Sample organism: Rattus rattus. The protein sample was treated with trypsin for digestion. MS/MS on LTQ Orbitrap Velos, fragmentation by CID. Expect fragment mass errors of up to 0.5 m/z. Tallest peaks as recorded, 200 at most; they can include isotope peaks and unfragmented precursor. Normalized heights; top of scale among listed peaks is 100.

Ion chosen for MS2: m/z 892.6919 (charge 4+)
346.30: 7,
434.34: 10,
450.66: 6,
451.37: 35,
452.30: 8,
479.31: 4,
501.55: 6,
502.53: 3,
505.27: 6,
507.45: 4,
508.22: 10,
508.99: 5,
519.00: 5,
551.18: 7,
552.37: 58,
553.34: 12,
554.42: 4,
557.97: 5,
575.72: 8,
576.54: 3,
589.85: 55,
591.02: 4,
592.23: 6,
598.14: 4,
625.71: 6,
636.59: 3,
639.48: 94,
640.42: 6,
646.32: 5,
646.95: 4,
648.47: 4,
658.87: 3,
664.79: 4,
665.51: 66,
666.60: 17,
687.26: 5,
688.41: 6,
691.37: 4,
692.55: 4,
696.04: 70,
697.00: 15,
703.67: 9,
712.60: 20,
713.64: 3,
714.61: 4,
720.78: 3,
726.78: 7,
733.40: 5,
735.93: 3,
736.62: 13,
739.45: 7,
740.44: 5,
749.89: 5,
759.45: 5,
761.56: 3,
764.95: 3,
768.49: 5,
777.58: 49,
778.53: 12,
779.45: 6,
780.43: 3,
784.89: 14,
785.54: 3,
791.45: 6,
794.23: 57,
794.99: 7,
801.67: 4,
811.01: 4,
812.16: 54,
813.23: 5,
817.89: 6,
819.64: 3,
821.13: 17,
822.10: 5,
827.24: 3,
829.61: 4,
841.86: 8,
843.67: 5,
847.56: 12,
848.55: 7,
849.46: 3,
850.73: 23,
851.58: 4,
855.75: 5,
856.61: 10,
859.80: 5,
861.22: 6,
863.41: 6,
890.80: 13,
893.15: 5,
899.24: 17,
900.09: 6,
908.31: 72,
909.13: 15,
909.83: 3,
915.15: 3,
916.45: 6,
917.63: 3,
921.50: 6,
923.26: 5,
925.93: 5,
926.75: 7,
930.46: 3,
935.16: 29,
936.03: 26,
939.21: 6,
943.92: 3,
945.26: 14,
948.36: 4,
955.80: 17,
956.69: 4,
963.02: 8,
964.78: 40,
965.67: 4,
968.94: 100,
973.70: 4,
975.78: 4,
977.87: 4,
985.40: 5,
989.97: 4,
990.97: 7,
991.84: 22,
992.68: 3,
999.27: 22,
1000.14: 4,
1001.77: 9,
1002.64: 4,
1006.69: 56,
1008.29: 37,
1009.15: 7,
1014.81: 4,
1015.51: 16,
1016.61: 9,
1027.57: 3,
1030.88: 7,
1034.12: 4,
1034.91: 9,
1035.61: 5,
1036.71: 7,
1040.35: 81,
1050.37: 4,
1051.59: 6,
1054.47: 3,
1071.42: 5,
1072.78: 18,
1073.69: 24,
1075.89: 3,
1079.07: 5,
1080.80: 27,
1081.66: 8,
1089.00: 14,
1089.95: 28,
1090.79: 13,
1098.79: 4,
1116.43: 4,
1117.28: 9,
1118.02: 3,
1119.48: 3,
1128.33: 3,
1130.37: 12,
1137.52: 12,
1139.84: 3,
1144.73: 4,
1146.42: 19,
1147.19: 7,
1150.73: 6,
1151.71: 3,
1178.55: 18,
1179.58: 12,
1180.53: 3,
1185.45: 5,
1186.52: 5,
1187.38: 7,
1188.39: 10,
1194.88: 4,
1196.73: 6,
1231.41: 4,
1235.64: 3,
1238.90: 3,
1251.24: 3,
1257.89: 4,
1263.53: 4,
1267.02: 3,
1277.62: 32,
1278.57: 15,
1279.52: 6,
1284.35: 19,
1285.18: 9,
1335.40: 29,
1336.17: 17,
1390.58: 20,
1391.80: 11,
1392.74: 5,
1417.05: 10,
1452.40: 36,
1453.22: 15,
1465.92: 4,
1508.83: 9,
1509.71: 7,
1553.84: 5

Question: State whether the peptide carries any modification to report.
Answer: Yes, this peptide has an iTRAQ 8-plex tag on the N-terminus, oxidation on M4, oxidation on M5 and an iTRAQ 8-plex tag on K25.

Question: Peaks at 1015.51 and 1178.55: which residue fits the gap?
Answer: The residue matching the gap of 163.04 is tyrosine (Y), residue mass 163.06.

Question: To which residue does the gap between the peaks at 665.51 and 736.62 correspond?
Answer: Spacing 71.11 -> alanine (A), residue mass 71.04.

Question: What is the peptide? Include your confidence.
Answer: (itraq8)-EASM(ox)M(ox)EYVLYSLDLYNDSAHYALTK(itraq8)
P(correct): 99%

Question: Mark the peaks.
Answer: b8^2 639.48; y13^2 908.31; b9^2 696.04; y3 665.51; y2 552.37; y11^2 794.23; b7^2 589.85; b10^2 777.58; y14^2 964.78; y15^2 1008.29; b22^2 1452.40; y1 451.37; b8 1277.62; b20^2 1335.40; b13^2 935.16; y16^2 1089.95; y12^2 850.73; b14^2 991.84; y10^2 712.60; b9 1390.58; y17^2 1146.42; b7 1178.55; y3 13C 666.60; b6 1015.51; b8 13C 1278.57; y4 736.62; y2 13C 553.34; b7 13C 1179.58; b16^2 1130.37; b1 434.34; b21^2 1417.05; b23^2 1508.83; b6 13C 1016.61; y1 13C 452.30; b4 739.45; y6 1036.71; b2 505.27; b10 1553.84

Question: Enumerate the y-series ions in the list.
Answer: y1, y2, y3, y4, y6, y10, y11, y12, y13, y14, y15, y16 and y17.

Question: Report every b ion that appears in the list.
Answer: b1, b2, b4, b6, b7, b8, b9, b10, b13, b14, b16, b20, b21, b22 and b23.

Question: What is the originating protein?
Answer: Cytoplasmic FMR1-interacting protein (Cyfip1, A0ABK0LKV3, Rattus norvegicus), residues 664 to 688; number of other genes with the same peptide: 1.